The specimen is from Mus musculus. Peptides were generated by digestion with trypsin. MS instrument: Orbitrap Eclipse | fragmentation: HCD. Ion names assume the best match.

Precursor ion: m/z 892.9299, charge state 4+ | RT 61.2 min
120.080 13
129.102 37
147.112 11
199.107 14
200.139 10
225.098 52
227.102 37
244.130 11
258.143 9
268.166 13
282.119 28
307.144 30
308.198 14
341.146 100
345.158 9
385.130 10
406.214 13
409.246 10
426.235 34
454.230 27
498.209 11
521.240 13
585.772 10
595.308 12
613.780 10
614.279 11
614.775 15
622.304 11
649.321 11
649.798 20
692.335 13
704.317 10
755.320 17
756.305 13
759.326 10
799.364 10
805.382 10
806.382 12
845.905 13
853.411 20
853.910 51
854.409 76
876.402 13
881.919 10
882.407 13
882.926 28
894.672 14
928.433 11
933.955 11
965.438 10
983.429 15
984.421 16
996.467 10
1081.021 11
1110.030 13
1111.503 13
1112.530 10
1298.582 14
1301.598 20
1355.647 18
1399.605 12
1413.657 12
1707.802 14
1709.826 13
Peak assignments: 120.080 imm(F), 129.102 y1-H2O, 147.112 y1, 225.098 b2, 307.144 y2, 308.198 int LPP, 341.146 int PEN, 345.158 int C(+57.02)IA, 385.130 b3, 406.214 y3, 409.246 int PPLT, 454.230 int IPEN, 498.209 b4, 521.240 y4, 595.308 int PPLTAD, 613.780 b10^2, 614.279 b10^2 isotope, 614.775 b10^2 2nd isotope, 649.321 y5, 755.320 b6, 853.411 y15^2, 983.429 b8, 1111.503 b9
Putative peptide: SHC(+57.02)IAE(+57.02)VEKDAIPENLPPLTADFAEDKDVC(+57.02)K
How sure: very weak